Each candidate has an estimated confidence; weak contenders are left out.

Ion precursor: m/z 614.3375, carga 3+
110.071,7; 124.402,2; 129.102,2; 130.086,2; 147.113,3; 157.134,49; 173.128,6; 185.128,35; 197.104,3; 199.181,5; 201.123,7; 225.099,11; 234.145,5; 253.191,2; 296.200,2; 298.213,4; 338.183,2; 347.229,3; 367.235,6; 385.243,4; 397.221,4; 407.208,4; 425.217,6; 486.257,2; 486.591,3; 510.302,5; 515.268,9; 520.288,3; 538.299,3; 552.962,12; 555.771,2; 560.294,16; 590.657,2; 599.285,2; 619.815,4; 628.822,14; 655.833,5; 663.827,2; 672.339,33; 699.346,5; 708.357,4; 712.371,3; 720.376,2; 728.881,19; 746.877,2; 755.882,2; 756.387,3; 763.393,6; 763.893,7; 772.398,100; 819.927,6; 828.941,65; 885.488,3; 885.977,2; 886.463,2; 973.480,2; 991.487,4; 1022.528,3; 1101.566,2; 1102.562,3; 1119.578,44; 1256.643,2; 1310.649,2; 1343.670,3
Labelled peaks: 147.11 y1, 234.15 y2, 347.23 y3, 1022.53 y8, 1119.58 y9, 560.29 y9²⁺, 1256.64 y10, 628.82 y10²⁺, 1343.67 y11, 672.34 y11²⁺, 728.88 y12²⁺, 772.40 y13²⁺, 515.27 y13³⁺, 828.94 y14²⁺, 552.96 y14³⁺, 885.49 y15²⁺, 590.66 y15³⁺, 185.13 b2, 298.21 b3, 385.24 b4, 129.10 y1-H2O, 130.09 y1-NH3, 1101.57 y9-H2O, 1102.56 y9-NH3, 619.82 y10-H2O²⁺, 663.83 y11-NH3²⁺, 763.39 y13-H2O²⁺, 819.93 y14-H2O²⁺, 367.24 b4-H2O, 157.13 a2, 173.13 IS-CO internal, 197.10 SH-CO internal, 201.12 IS internal, 225.10 SH internal, 338.18 ISH internal, 425.22 SISH internal, 110.07 imm H, 763.89 y13-H2O²⁺ 13C
Peptide matches: {"ALISISHPNFREELSK": 0.99}
Modified residues: none; Elemental formula: C82H133N23O25; Theoretical neutral mass: 1839.9843 Da; Precursor mass error: +3.5 ppm; Bonds covered: 11 of 15; Protein: Acetyl-CoA hydrolase/transferase (Celly_2056, F0REA3); Taxon: Cellulophaga lytica; Observed mass: 1839.991 Da

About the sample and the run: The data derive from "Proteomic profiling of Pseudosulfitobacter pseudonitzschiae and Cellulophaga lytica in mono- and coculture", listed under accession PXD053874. The study covers Cellulophaga lytica and Pseudosulfitobacter pseudonitzschiae. The sample: material: cells from agar colonies; medium: RMAR agar (1.2% agar). Proteins were cut into peptides with trypsin. Instrument used: Orbitrap Exploris 480. Fragmentation used: HCD.